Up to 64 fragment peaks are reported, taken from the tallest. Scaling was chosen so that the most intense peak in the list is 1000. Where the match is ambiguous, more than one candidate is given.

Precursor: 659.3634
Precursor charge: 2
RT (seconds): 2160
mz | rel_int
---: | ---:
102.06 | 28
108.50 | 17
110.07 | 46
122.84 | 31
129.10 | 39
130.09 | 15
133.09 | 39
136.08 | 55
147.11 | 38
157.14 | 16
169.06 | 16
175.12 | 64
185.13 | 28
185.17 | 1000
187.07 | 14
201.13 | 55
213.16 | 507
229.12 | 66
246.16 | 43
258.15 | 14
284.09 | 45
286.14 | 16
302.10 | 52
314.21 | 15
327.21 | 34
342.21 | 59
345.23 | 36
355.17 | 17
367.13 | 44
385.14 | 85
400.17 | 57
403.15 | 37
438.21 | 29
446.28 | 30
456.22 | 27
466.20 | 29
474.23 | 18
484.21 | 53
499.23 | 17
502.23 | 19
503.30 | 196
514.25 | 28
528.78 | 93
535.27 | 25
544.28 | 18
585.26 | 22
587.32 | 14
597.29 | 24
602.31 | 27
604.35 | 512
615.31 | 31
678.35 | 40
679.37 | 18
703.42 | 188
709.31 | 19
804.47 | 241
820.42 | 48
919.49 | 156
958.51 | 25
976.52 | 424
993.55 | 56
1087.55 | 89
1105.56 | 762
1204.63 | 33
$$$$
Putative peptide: LVEGDTVTGTVAR
Certainty: very high
Modified residues: none | Chemical formula: C55H96N16O21 | Bonds covered: 12 of 12 | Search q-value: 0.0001
Fragment annotation: a2 (185.17), y11 (1105.56), y6 (604.35), b2 (213.16), y10 (976.52), y8 (804.47), y5 (503.30), y7 (703.42), y9 (919.49), y11-H2O (1087.55), internal VE (229.12), y1 (175.12), b3 (342.21), internal TV (201.13), internal EGD (302.10), internal EGD-H2O (284.09), y2 (246.16), internal EGDT (403.15), y3 (345.23), y12 (1204.63), b6 (615.31), y4 (446.28), imm. E (102.06), b5 (514.25), y10-H2O (958.51), b6-H2O (597.29), y11-H2O++ (544.28), internal VEG (286.14), internal EG-H2O (169.06), a3 (314.21), y6-NH3 (587.32), internal EG (187.07), internal VTG (258.15)

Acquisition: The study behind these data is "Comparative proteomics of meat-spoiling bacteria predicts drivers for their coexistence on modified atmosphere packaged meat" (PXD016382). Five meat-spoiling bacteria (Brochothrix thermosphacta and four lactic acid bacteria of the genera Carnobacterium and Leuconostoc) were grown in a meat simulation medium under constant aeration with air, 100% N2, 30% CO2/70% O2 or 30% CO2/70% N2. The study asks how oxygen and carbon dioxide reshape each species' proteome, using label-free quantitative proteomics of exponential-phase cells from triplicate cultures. The sample: material: bacterial cells; medium: meat simulation medium; time: exponential growth phase. Enzyme used for proteolysis: trypsin. Which instrument and fragmentation? Q Exactive HF-X and HCD.